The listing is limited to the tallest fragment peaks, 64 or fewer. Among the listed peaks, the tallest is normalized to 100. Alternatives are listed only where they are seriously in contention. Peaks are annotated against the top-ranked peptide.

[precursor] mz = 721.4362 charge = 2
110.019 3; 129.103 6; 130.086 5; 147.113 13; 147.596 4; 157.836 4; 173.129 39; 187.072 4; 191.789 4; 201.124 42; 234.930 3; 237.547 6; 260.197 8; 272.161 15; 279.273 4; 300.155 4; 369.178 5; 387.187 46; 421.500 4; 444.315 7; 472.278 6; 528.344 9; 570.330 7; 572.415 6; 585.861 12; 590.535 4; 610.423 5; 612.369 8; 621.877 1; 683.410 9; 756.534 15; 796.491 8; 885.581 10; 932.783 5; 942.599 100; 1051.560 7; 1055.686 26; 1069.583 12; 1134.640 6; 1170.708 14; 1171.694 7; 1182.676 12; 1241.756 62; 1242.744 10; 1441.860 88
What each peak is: y1 +K (147.113); y2 +I (260.197); y4 +AI (444.315); y5 +K (572.415); y7 +AL (756.534); y8 +E (885.581); y9 +G (942.599); y10 +I (1055.686); y10^2 (528.344); y11 +D (1170.708); y11^2 (585.861); y12 +A (1241.756); b2 +SL (201.124); b3 +A (272.161); b4 +D (387.187); b11 (1069.583); b12 +I (1182.676); y1-H2O (129.103); y1-NH3 (130.086); y12-H2O^2 (612.369); b4-H2O (369.178); a2 (173.129); precursor (1441.860); AD internal (187.072); LAD internal (300.155)
Assignment: SLADIGEALKAIIK [99%]
Monoisotopic mass: 1440.8552 Da
Intensity explained: 84%
Bond coverage: 11 of 13
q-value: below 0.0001
Precursor neutral mass: 1440.858 Da

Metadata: Taxonomy: Salmonella enterica subsp. enterica serovar Typhimurium str. 14028S. The study examines how Salmonella Typhimurium adapts its proteome to growth outside the host, combining nutrient-rich (LB) or minimal (PCN) medium with growth temperatures from 8 °C to 37 °C. Whole-cell lysates of wild-type cultures at late-log phase were analysed by label-free quantification, with three biological replicates per condition. Each lower temperature was compared with 37 °C in the same medium. Sample details: strain: 14028s (NCTC 12023); genotype: wild type; material: whole cell lysate; treatment: growth temperature 20 °C; medium: LB medium. Digestion of the proteins employed trypsin. The measurements were made on Q Exactive.